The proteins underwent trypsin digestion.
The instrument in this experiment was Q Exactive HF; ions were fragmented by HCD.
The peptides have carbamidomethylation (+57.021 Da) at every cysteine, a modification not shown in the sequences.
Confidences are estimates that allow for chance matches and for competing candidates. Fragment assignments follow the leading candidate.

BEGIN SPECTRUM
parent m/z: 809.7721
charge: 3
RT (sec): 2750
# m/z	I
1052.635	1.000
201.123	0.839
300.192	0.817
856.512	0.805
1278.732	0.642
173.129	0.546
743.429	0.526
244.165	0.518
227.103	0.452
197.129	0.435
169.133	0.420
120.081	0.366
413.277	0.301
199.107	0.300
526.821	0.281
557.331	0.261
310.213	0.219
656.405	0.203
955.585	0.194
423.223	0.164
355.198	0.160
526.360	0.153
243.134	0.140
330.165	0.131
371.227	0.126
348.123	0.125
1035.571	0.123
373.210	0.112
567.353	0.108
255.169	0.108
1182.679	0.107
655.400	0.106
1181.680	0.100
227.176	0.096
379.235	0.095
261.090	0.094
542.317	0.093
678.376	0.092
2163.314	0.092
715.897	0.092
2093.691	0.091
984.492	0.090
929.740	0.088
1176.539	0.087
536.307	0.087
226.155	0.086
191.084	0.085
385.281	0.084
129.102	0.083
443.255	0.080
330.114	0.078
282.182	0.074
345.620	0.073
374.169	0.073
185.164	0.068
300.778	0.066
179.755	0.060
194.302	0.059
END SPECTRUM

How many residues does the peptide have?
Number of residues: 22.

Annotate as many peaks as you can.
y2 244.165; y3 373.210; y5 557.331; y6 656.405; y7 743.429; y8 856.512; y9 955.585; y10 1052.635; y10(2+) 526.821; y11 1181.680; y12 1278.732; b2 201.123; b3 300.192; b4 413.277; b5 526.360; b6 655.400; y1-H2O 129.102; y2-H2O 226.155; y3-H2O 355.198; b3-H2O 282.182; a2 173.129; a4 385.281; internal PV-CO 169.133; internal PV 197.129; internal PE-CO 199.107; internal PE 227.103; internal IL 227.176; internal LE 243.134; internal ME 261.090; internal PVI 310.213; internal ESM-H2O 330.114; internal LES 330.165; internal ESM 348.123; internal ISVA 371.227; internal EFP 374.169; internal PEPV 423.223; internal PEPVI 536.307; internal PVISVA 567.353; imm F 120.081; y11 M+1 1182.679

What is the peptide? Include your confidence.
SLVILESMEFPEPVISVAIEPK (very high, 99%)

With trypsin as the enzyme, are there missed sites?
Zero missed sites.

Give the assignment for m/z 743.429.
The identity of the m/z 743.429 peak is y7: the last 7 residues (SVAIEPK), charge 1+.

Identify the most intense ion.
The peak at m/z 1052.635 is y10: the last 10 residues (PVISVAIEPK), charge 1+.

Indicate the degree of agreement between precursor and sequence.
The m/z calculates to 809.7746, so the error is -3.0 ppm.